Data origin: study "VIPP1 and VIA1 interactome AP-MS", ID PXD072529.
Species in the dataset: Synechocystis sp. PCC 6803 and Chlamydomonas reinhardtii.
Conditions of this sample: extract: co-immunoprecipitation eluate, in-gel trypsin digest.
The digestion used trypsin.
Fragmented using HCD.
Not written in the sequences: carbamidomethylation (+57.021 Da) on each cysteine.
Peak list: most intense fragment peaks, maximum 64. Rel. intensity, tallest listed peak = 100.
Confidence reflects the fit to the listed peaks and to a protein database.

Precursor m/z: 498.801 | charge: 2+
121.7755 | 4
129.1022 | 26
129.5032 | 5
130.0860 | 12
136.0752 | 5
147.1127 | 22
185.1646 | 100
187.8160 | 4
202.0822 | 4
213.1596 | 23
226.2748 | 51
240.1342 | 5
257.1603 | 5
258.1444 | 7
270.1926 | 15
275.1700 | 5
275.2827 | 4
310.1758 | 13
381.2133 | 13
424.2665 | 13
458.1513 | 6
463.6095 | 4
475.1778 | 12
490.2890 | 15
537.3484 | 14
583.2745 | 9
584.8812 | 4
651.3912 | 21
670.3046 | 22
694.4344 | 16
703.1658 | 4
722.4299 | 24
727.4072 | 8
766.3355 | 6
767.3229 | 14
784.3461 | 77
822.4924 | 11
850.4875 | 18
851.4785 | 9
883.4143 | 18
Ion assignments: 147.1127 (y1); 275.1700 (y2); 727.4072 (y7); 270.1926 (b2); 424.2665 (b4); 537.3484 (b5); 651.3912 (b6); 722.4299 (b7); 850.4875 (b8); 129.1022 (y1-H2O); 130.0860 (y1-NH3); 257.1603 (y2-H2O); 258.1444 (y2-NH3); 694.4344 (a7); 822.4924 (a8); 490.2890 (p-NH3++)
Peptide call: RLPGLNAQK (high)
Chemical formula: C43H77N15O12; Calculated mass: 995.5876 Da; Bond coverage: 6 of 8; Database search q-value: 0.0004; Protein: Mur ligase central domain-containing protein (CHLRE_12g519900v5, A0A2K3D404); Observed mass: 995.587 Da; Order not fixed by the main ion series: R1-L2, P3-G4